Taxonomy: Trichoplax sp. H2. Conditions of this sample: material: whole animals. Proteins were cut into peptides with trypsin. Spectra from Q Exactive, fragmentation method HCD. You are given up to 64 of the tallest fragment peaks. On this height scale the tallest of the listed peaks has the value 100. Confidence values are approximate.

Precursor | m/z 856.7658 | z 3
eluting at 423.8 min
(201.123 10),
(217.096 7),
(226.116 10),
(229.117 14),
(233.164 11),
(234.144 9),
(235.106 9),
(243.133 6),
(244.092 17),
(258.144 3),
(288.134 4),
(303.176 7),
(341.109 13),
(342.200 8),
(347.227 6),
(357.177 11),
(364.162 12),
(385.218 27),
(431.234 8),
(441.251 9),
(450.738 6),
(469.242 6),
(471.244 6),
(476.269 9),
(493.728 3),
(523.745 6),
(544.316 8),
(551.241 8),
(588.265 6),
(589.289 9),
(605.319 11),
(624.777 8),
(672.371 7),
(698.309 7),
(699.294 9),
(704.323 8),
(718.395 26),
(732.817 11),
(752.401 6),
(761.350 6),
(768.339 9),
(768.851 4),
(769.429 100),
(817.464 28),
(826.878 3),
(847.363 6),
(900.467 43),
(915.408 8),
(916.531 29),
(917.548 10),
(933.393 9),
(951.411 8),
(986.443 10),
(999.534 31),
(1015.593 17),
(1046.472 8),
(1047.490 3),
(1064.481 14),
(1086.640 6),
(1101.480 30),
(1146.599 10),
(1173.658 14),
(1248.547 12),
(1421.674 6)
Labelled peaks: 226.116 (PGA internal), 234.144 (y2+), 244.092 (GAD internal), 258.144 (SAV internal), 342.200 (VIE internal), 347.227 (y3+), 471.244 (VIEE internal), 476.269 (y4+), 589.289 (b5+), 605.319 (y5+), 704.323 (b6+), 718.395 (y6+), 761.350 (b7+), 817.464 (y7+), 915.408 (b9+), 916.531 (y8+), 986.443 (b10+), 1015.593 (y9+), 1086.640 (y10+), 1101.480 (b11+), 1173.658 (y11+), 1248.547 (b12+)
Sequence: VPTQYDGPGADFFSAVVVIEEISK
P(correct): 98%
Modifications: none; Elemental formula: C118H178N26O38; Mass error: -1.5 ppm; Explained intensity: 36%; Backbone bonds with an ion: 17 of 23; Protein: Short/branched chain specific acyl-CoA dehydrogenase, mitochondrial (TRIADDRAFT_33900, B3SDC7); Neutral mass: 2567.276 Da